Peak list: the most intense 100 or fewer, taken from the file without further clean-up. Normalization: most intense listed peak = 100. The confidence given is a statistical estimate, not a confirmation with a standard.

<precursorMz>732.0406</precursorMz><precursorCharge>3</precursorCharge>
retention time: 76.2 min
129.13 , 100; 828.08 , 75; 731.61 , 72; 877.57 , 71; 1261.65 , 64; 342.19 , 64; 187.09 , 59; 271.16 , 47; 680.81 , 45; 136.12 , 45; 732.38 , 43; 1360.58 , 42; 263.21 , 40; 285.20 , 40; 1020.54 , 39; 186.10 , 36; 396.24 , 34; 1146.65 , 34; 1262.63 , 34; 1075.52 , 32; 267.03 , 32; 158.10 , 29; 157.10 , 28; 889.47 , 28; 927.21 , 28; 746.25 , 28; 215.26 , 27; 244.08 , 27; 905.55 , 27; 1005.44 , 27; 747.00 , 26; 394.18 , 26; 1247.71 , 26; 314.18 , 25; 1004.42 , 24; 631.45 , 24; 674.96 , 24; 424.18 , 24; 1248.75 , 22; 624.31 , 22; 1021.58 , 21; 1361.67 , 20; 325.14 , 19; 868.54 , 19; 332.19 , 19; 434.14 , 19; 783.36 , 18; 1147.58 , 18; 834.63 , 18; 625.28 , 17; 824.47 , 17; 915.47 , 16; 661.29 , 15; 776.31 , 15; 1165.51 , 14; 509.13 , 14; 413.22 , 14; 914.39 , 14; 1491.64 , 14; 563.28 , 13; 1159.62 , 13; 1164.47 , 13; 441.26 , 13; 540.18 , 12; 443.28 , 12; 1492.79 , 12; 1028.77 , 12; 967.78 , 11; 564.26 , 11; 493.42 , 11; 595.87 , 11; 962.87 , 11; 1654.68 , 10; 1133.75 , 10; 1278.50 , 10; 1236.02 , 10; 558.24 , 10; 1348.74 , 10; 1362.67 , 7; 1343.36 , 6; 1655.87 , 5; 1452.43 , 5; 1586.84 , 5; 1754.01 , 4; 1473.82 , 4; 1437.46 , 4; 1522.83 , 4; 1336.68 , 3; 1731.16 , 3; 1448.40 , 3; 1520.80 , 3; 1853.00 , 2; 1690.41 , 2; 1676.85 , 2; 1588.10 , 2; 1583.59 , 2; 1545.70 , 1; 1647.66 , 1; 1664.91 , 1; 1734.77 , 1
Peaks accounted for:
129.13: a2 or y1-H2O
136.12: Imm-Y
157.10: b2
271.16: b3
314.18: a4
325.14: b4-NH3
342.19: b4
413.22: a5
424.18: b5-NH3
434.14: y4
441.26: b5
540.18: b6
595.87: b12^2
631.45: y12^2
661.29: y6
680.81: y13^2
746.25: y14^2
776.31: y7
828.08: y15^2
868.54: y16-H2O^2
877.57: y16^2
889.47: y8
905.55: a9
915.47: b9-H2O
927.21: y17^2
962.87: y18^2
1004.42: y9
1075.52: y10
1146.65: y11
1147.58: y11 13C
1261.65: y12
1262.63: y12 13C
1360.58: y13
1361.67: y13 13C
1473.82: y14-H2O
1491.64: y14
1492.79: y14 13C
1654.68: y15
1655.87: y15 13C
1754.01: y16
1853.00: y17
Best hit: GVNAVVYMVDAADLDKVEASK, 99%
PTMs: none | Molecular formula: C95H156N24O33S | Theoretical neutral mass: 2193.0987 Da | Error: +0.6 ppm | Intensity explained: 53% | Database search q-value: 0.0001 | Order taken from the database: G1-V2, K16-V17, E18-K21

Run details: The sample was sourced from Xenopus laevis. Sample conditions: material: egg extract; extract: biotinylated H3.3 N-terminal tail peptide pull-down, streptavidin beads. The digesting enzyme was trypsin. Fragmentation by HCD; spectra measured on Orbitrap Fusion. Expect fragment mass errors of up to 0.5 m/z.